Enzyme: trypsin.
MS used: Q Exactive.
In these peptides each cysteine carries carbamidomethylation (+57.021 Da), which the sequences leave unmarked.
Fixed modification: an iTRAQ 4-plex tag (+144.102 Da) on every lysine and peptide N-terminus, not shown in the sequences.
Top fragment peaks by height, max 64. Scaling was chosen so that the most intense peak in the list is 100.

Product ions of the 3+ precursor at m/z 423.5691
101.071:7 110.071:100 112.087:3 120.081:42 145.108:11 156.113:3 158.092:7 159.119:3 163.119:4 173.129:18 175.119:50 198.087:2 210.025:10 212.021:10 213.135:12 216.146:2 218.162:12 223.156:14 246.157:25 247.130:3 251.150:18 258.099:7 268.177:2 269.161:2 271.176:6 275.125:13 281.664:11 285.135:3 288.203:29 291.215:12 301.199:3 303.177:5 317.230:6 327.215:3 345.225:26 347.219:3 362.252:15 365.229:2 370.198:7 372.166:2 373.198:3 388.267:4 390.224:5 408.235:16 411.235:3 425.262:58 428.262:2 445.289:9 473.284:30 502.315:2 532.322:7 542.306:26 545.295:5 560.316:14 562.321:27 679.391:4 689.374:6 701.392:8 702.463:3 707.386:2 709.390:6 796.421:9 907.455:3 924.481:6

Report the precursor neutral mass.
Take the m/z, subtract 1.00728, multiply what remains by 3, and you get 1267.685 Da.

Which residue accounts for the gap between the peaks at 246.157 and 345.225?
gap=99.068; residue=valine (V); residue mass=99.068

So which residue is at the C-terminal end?
R, arginine.

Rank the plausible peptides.
TVQSFHHLR
Match probability: 99%

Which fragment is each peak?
{"y1": 175.119, "y2": 288.203, "y3": 425.262, "y3 2+": 213.135, "y4": 562.321, "y4 2+": 281.664, "y5": 709.390, "y6": 796.421, "y7": 924.481, "b1": 246.157, "b2": 345.225, "b3": 473.284, "b4": 560.316, "b5": 707.386, "y1-NH3": 158.092, "y2-NH3": 271.176, "y3-NH3": 408.235, "y4-NH3": 545.295, "y7-NH3": 907.455, "b2-H2O": 327.215, "b4-H2O": 542.306, "b5-H2O": 689.374, "a1": 218.162, "a2": 317.230, "a3": 445.289, "a4": 532.322, "a5": 679.391, "internal HL-CO": 223.156, "internal HH-CO": 247.130, "internal HL": 251.150, "internal HH": 275.125, "internal FH": 285.135, "internal SFH": 372.166, "Imm-Q": 101.071, "Imm-H": 110.071, "Imm-R-NH3": 112.087, "Imm-F": 120.081, "intact tag": 145.108}

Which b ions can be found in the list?
b1, b2, b3, b4 and b5.